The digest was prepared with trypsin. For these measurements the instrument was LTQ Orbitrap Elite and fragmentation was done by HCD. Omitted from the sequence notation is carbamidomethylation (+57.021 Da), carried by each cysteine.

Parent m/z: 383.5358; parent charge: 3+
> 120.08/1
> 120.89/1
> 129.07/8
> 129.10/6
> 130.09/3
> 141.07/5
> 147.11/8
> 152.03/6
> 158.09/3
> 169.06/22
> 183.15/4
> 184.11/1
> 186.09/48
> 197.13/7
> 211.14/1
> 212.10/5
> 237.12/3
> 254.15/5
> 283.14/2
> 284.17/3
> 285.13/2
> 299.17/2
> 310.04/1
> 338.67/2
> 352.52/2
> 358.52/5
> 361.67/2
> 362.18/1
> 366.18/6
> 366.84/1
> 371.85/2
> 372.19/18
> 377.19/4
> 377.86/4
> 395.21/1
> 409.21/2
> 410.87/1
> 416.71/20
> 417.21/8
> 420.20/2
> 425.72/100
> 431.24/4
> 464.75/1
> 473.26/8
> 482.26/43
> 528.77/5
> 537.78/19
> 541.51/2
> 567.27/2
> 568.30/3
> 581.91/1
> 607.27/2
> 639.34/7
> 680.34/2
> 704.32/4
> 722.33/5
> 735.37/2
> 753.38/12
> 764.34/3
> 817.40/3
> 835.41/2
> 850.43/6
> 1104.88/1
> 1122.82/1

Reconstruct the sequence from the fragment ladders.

The precursor is at m/z 383.5358, its charge is 3+, and its neutral mass is 1147.586 Da.

y ladder as read from the C-terminus, with water plus a proton (19.018) as the base:
y1 147.11: +128.09 = K
y2 284.17: +137.06 = H
y3 431.24: +147.07 = F
y4 568.30: +137.06 = H
y5 639.34: +71.04 = A
y6 753.38: +114.04 = N
y7 850.43: +97.05 = P
What is left from the last y ion to MH+: 298.16 = a stretch of undetermined residues

b-ion ladder, read starting at the N-terminus, from a single proton (1.007):
b2 186.09: +185.08 = a mass that would fit A + N, or G + Q
b3 299.17: +113.08 = L/I

These steps get as far as <185.08>LPNAHFHK, leaving the gaps open. I and L are not distinguished.

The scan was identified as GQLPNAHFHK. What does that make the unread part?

185.08 Da is GQ, whose residues add up to 185.080.
Calculated mass 1147.589 Da; observed 1147.586 Da.

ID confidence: 99%
Matched peaks:
- 425.72: y7(2+)
- 186.09: b2
- 482.26: y8(2+)
- 169.06: b2-NH3
- 537.78: y9-NH3(2+)
- 753.38: y6
- 147.11: y1
- 417.21: y7-NH3(2+)
- 639.34: y5
- 129.10: y1-H2O
- 850.43: y7
- 212.10: int(PN)
- 377.86: precursor-NH3(3+)
- 377.19: y6(2+)
- 431.24: y3
- 704.32: int(PNAHFH)
- 183.15: int(LP-CO)
- 130.09: y1-NH3
- 284.17: y2
- 568.30: y4
- 158.09: a2
- 299.17: b3
- 285.13: int(HF)
- 283.14: int(PNA)
- 420.20: int(PNAH)
- 567.27: int(PNAHF)
- 184.11: int(PN-CO)
- 120.08: immonium F
- 211.14: int(LP)